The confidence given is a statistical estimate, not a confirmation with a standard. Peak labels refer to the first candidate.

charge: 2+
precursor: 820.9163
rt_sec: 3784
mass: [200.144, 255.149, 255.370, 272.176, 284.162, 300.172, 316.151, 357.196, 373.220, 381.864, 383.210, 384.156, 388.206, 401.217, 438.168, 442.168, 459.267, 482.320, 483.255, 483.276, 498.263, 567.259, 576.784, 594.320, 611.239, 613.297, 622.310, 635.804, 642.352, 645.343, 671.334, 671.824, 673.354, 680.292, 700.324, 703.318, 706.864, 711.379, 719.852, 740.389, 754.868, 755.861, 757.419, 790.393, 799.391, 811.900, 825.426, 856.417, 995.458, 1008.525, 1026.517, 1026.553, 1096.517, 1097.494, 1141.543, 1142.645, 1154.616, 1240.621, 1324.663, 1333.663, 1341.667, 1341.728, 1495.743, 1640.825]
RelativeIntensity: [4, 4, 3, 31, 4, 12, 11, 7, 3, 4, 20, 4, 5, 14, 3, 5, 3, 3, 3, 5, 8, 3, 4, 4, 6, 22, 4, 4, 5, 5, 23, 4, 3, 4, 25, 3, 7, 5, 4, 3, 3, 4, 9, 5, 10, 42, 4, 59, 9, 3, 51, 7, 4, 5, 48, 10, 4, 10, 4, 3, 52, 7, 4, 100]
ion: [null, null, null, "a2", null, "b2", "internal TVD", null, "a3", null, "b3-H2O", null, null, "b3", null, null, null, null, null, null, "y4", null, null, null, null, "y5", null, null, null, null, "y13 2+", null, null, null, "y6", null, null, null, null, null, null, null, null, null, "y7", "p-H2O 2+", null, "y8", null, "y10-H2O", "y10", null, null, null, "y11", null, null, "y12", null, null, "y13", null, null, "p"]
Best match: WITVDGLGVSDHDVK
Confidence: secure
Modifications: none
Chemical formula: C73H113N19O24
Theoretical neutral mass: 1639.8206 Da
Cleavages seen: 9 of 14
Residues the ladder does not order: W1-I2, G6-L7, H12-K15

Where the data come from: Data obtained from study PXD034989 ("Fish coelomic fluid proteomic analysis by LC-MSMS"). Enzymatic digestion was performed using trypsin. Instrument used: timsTOF Pro.